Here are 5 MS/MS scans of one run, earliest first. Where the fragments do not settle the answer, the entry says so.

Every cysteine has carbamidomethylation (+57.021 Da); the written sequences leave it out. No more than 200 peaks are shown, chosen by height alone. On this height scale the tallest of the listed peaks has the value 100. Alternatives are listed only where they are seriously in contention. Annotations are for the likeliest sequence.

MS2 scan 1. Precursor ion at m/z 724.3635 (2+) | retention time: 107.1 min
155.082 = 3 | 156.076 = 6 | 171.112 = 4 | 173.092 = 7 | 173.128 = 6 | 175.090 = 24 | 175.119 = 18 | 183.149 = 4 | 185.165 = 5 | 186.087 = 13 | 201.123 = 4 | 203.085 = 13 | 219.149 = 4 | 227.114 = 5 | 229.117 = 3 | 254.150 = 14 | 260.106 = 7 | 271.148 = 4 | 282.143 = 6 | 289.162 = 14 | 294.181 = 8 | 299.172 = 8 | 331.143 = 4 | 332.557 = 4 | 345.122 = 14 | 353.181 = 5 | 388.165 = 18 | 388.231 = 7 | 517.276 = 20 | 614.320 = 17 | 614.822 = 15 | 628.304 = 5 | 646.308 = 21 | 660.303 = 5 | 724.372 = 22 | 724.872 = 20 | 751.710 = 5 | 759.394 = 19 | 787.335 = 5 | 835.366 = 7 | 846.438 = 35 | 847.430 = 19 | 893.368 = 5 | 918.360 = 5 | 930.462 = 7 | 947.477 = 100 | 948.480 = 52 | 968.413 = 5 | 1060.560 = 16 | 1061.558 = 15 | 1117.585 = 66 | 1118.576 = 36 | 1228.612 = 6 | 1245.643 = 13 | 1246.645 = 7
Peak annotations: 175.12 [y1]; 289.16 [y2]; 388.23 [y3]; 517.28 [y4]; 646.31 [y5]; 759.39 [y6]; 846.44 [y7]; 947.48 [y8]; 1060.56 [y9]; 1117.59 [y10]; 1245.64 [y11]; 203.09 [b2]; 331.14 [b3]; 388.17 [b4]; 628.30 [y5-H2O]; 1228.61 [y11-NH3]; 614.32 [y11-H2O++]; 175.09 [a2]; 171.11 [GI internal]; 173.13 [SL-CO internal]; 186.09 [QG internal]; 201.12 [SL internal]; 229.12 [EV internal]; 260.11 [MQ internal]; 299.17 [QGI internal]; 614.82 [y11-H2O++ isotope]; 948.48 [y8 isotope]; 1061.56 [y9 isotope]; 1246.65 [y11 isotope]
Match: AMQGITSLEEVNR (confident, 99%)
Backbone bonds with an ion: 11 of 12
Species: Pseudomonas aeruginosa

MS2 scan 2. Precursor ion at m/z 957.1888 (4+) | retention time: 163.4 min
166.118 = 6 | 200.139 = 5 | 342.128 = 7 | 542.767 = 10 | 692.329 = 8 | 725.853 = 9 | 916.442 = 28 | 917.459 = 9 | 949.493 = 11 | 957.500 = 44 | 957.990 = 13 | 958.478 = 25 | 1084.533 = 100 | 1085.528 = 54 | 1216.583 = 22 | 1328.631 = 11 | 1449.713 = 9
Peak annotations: 916.44 [y7]; 1084.53 [y9]; 542.77 [y9++]; 200.14 [b2]; 342.13 [PED internal]; 1085.53 [y9 isotope]
Match: AKPEDQGAGDQGLM[+15.9949]FGYASNETDVLMPAPICFSHR (doubtful, 30%); else AKPEDQGAGDQGLMFGYASNETDVLM[+15.9949]PAPICFSHR (doubtful, 30%); else another sequence or form (tentative, 40%)
Too few site-determining ions to place the modification firmly.

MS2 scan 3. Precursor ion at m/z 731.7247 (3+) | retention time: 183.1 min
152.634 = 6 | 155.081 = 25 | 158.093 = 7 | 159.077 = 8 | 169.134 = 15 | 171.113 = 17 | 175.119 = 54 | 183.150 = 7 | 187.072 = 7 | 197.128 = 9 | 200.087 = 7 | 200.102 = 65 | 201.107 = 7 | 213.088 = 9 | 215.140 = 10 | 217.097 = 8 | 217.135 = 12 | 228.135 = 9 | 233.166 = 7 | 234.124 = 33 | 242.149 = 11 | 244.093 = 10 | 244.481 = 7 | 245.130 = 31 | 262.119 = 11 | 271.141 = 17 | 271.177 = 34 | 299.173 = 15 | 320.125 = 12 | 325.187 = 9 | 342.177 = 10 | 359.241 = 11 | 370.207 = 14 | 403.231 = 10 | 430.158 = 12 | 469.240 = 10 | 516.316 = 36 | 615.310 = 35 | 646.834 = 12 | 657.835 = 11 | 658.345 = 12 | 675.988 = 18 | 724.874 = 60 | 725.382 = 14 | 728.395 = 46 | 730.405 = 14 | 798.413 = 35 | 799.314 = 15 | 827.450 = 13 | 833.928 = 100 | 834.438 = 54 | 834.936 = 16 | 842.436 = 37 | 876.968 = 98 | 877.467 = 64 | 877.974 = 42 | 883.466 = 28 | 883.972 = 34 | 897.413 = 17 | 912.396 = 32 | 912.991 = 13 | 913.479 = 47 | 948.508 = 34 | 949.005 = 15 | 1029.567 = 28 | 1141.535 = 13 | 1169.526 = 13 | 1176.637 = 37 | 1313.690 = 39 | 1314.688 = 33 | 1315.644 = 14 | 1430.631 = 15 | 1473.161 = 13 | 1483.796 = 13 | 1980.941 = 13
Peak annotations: 175.12 [y1]; 359.24 [y3]; 1029.57 [y9]; 1176.64 [y10]; 1313.69 [y11]; 1483.80 [y13]; 876.97 [y16++]; 200.10 [b3]; 299.17 [b4]; 370.21 [b5]; 158.09 [y1-NH3]; 271.18 [y2-NH3]; 228.14 [GAV internal]; 242.15 [AVA internal]; 201.11 [b3 isotope]; 877.47 [y16++ isotope]; 877.97 [y16++ 2nd isotope]; 1314.69 [y11 isotope]
Match: AGAVAAPTAGLHFDEALLEAIR (fairly confident, 90%)
Backbone bonds with an ion: 10 of 21
Species: Pseudomonas aeruginosa

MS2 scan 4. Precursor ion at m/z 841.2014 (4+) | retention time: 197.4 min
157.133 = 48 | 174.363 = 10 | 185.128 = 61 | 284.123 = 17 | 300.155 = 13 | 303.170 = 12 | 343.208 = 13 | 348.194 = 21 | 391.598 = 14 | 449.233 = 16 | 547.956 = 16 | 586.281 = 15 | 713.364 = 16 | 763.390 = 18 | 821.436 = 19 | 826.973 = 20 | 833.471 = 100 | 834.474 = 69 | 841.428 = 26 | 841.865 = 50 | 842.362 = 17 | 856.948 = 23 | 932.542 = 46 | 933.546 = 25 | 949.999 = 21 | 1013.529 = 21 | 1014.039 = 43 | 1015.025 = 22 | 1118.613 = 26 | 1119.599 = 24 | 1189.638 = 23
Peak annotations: 833.47 [y8]; 932.54 [y9]; 1118.61 [y11]; 1189.64 [y12]; 185.13 [b2]; 348.19 [b3]; 157.13 [a2]; 284.12 [PDA internal]; 300.16 [LAD internal]; 834.47 [y8 isotope]; 933.55 [y9 isotope]
Match: ALYPDAAILVHPESPESVVALADAVGSTSQLIK (tentative, 60%); else another sequence or form (tentative, 40%)

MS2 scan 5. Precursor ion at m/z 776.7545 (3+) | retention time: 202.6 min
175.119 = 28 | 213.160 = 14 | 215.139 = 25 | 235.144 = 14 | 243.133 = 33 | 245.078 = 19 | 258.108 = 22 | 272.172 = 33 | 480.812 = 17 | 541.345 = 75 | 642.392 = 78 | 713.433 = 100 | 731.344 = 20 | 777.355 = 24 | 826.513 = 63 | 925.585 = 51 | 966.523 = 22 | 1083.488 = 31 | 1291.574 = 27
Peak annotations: 175.12 [y1]; 272.17 [y2]; 541.35 [y5]; 642.39 [y6]; 713.43 [y7]; 826.51 [y8]; 925.59 [y9]; 213.16 [LV internal]; 215.14 [EI-CO internal]; 243.13 [EI internal]; 245.08 [DE internal]
Match: VGVDDLVAGGYDEIVLATGIVPR (fairly confident, 90%)
Backbone bonds with an ion: 7 of 22
Species: Pseudomonas aeruginosa

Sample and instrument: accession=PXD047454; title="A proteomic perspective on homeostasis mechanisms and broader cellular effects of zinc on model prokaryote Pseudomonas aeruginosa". Organism of origin: Pseudomonas aeruginosa PAO1. Recorded for this sample: material: cells; medium: M9 minimal medium; time: 16 h (mid-log phase). The peptides come from proteins digested with trypsin. The instrument in this experiment was Q Exactive.